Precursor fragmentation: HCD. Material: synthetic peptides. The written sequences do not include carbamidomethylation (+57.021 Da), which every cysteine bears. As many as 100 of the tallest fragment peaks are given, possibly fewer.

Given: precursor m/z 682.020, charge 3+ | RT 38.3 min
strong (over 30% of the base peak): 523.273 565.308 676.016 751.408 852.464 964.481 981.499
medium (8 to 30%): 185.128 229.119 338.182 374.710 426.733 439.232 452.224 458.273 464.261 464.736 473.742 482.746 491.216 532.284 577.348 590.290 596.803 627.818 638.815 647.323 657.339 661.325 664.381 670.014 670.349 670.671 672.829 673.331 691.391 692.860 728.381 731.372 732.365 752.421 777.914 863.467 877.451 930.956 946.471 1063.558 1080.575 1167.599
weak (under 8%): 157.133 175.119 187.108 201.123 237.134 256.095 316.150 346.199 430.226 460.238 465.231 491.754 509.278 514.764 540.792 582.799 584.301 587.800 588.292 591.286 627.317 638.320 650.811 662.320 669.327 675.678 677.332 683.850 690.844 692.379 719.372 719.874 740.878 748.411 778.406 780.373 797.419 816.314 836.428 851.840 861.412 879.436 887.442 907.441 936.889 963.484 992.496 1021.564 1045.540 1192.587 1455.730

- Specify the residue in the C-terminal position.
  R, that is, arginine.

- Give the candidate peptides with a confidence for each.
  HVAGVLNGESVETSVLNYR 0.99

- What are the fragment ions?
  y1 at 175.119 | internal SV at 187.108 | internal VE-CO at 201.123 | internal VE at 229.119 | b2 at 237.134 | internal ESV at 316.150 | y2 at 338.182 | b7^2 at 346.199 | b8^2 at 374.710 | y7^2 at 426.733 | b9-H2O^2 at 430.226 | b9^2 at 439.232 | y3 at 452.224 | b5 at 464.261 | b10-H2O^2 at 473.742 | b10^2 at 482.746 | b11-H2O^2 at 523.273 | b11^2 at 532.284 | y9^2 at 540.792 | y4 at 565.308 | b6 at 577.348 | y10^2 at 584.301 | b12-H2O^2 at 587.800 | b12-NH3^2 at 588.292 | b12^2 at 596.803 | b13-H2O^2 at 638.320 | b13-NH3^2 at 638.815 | b13^2 at 647.323 | y5 at 664.381 | precursor-H2O^3 at 676.016 | y12^2 at 677.332 | b14^2 at 690.844 | b7 at 691.391 | b8-NH3 at 731.372 | b8 at 748.411 | y6 at 751.408 | y7 at 852.464 | b9 at 877.451 | b10-H2O at 946.471 | y8-H2O at 963.484 | b10 at 964.481 | y8 at 981.499 | b11-H2O at 1045.540 | b11 at 1063.558 | y9 at 1080.575 | y10 at 1167.599 | b12 at 1192.587

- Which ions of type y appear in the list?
  y1, y2, y3, y4, y5, y6, y7, y8, y9, y10 and y12.

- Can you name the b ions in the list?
  b2, b5, b6, b7, b8, b9, b10, b11, b12, b13 and b14.